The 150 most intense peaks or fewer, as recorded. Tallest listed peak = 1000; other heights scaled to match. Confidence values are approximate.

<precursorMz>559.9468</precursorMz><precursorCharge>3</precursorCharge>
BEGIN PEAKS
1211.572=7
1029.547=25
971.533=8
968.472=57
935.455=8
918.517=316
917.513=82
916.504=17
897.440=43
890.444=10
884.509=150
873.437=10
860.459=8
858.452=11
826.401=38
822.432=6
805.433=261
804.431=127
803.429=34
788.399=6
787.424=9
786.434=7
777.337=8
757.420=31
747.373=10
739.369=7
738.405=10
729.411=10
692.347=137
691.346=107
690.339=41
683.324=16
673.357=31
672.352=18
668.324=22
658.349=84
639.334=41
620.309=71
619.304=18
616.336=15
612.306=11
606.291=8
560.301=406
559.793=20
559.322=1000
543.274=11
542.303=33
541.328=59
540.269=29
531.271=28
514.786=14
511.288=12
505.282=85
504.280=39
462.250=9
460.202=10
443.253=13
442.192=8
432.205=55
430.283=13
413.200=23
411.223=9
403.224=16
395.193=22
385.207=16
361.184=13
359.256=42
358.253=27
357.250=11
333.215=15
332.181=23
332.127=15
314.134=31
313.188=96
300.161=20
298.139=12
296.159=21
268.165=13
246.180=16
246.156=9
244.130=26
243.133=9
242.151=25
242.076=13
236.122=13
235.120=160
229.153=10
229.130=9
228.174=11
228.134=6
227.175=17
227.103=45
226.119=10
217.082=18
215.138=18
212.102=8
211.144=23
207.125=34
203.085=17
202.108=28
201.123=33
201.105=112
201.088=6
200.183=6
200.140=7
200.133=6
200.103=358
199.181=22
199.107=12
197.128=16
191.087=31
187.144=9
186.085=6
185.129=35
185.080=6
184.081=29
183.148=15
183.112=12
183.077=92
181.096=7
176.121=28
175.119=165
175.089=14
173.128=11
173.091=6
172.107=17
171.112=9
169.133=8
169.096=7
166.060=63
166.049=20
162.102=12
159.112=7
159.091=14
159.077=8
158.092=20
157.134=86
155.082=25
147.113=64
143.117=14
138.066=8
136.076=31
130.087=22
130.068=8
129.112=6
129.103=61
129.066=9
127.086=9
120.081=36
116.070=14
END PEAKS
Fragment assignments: [(129.112, "imm(R)"), (157.134, "a2"), (158.092, "y1-NH3"), (159.091, "imm(W)"), (175.119, "y1"), (176.121, "y1 M+1"), (185.129, "b2"), (242.151, "b3"), (313.188, "b4"), (432.205, "y3"), (531.271, "y4"), (606.291, "y11²⁺"), (668.324, "y5"), (672.352, "b15²⁺"), (683.324, "y13²⁺"), (692.347, "b8-H2O"), (739.369, "y6"), (826.401, "y7"), (897.440, "y8"), (968.472, "y9"), (1211.572, "y11")]
Best hit: ALGAGPGWAASAHVPC(+57.02)R (almost certain, 99%)
PTMs: carbamidomethylation on C16
Chemical formula: C73H112N24O20S
Mass error: -1.2 ppm
Matched intensity: 14%
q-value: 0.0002
Source protein: DUF2264 domain-containing protein (SRIMR7_22635, A0ABY3Z3V7)
Position in protein: 487-503
Protein's organism: Streptomyces rimosus
Neutral mass: 1676.819 Da

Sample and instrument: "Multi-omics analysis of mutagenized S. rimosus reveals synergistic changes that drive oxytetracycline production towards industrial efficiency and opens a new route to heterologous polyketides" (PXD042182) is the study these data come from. The sample derives from Streptomyces rimosus subsp. rimosus. Sample conditions: material: cells. Enzyme: trypsin. Acquired on Q Exactive HF. These are deconvoluted peaks, so an ion of higher charge, the precursor included, can appear at its 1+ m/z.